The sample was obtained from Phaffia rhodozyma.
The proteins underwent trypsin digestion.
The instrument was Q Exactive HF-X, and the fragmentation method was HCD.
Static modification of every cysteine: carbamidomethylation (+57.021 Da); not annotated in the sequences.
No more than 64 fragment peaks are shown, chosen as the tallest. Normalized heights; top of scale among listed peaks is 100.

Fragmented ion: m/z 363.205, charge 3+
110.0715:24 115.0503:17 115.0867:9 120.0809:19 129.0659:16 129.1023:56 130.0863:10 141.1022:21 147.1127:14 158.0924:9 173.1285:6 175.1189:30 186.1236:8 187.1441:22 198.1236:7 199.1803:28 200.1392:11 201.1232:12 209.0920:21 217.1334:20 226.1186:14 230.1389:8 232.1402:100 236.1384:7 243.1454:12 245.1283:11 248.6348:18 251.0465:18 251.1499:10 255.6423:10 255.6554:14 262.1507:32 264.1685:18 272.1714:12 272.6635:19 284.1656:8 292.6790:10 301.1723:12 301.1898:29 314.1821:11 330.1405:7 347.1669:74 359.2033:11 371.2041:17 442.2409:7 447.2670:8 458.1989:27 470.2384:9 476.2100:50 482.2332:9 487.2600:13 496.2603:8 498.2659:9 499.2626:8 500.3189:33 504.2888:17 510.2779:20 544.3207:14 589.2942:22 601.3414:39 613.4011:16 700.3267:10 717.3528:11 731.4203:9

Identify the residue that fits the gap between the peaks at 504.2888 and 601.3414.
For a gap of 97.0526, the match is proline (P), with residue mass 97.0528.

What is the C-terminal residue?
Arginine, R.

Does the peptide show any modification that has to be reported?
Yes, it is modified: a diglycine remnant of ubiquitin on K6.

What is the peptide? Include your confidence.
NKPFPK[+114.0429]SR (firm, 99%)

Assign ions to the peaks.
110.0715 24 n/a
115.0503 17 n/a
115.0867 9 n/a
120.0809 19 Imm-F
129.0659 16 n/a
129.1023 56 n/a
130.0863 10 n/a
141.1022 21 n/a
147.1127 14 n/a
158.0924 9 y1-NH3
173.1285 6 n/a
175.1189 30 y1
186.1236 8 n/a
187.1441 22 n/a
198.1236 7 n/a
199.1803 28 n/a
200.1392 11 n/a
201.1232 12 n/a
209.0920 21 n/a
217.1334 20 n/a
226.1186 14 b2-NH3
230.1389 8 n/a
232.1402 100 n/a
236.1384 7 n/a
243.1454 12 b2
245.1283 11 n/a
248.6348 18 n/a
251.0465 18 n/a
251.1499 10 n/a
255.6423 10 n/a
255.6554 14 n/a
262.1507 32 y2
264.1685 18 n/a
272.1714 12 n/a
272.6635 19 n/a
284.1656 8 n/a
292.6790 10 n/a
301.1723 12 y4++
301.1898 29 n/a
314.1821 11 n/a
330.1405 7 n/a
347.1669 74 n/a
359.2033 11 n/a
371.2041 17 n/a
442.2409 7 n/a
447.2670 8 n/a
458.1989 27 n/a
470.2384 9 b4-NH3
476.2100 50 n/a
482.2332 9 n/a
487.2600 13 n/a
496.2603 8 n/a
498.2659 9 n/a
499.2626 8 n/a
500.3189 33 n/a
504.2888 17 y3
510.2779 20 n/a
544.3207 14 n/a
589.2942 22 n/a
601.3414 39 y4
613.4011 16 n/a
700.3267 10 n/a
717.3528 11 n/a
731.4203 9 n/a